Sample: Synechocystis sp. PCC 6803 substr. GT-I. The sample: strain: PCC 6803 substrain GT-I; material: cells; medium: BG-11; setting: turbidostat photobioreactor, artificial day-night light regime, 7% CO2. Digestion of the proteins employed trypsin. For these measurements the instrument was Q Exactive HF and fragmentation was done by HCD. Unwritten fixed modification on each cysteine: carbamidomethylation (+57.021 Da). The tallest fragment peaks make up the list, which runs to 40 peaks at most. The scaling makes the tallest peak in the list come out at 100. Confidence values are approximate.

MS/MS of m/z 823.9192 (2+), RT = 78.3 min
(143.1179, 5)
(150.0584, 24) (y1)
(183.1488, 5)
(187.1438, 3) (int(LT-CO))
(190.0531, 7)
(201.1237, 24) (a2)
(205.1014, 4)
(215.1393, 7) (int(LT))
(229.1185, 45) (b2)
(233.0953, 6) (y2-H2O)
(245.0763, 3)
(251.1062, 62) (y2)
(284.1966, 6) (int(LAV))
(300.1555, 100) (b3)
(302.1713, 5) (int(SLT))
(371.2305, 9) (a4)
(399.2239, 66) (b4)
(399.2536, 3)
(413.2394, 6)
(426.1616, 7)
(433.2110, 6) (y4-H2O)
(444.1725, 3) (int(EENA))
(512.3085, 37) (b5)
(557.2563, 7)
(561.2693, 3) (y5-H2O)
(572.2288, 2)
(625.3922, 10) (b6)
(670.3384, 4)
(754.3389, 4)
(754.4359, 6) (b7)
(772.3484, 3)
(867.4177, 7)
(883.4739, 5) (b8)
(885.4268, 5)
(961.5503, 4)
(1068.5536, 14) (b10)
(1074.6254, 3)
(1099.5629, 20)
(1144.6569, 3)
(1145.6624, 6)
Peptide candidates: {"DLAVIIEENAQSLTM": 0.99}
Modifications: none | Chemical formula: C70H119N17O26S | Mass error: +0.3 ppm | Share of listed intensity explained: 80% | From protein: Dihydrolipoamide acetyltransferase component of pyruvate dehydrogenase complex (odhB, P74510) | Residues: 419-433 | Taxon: Synechocystis sp. | Observed mass: 1645.824 Da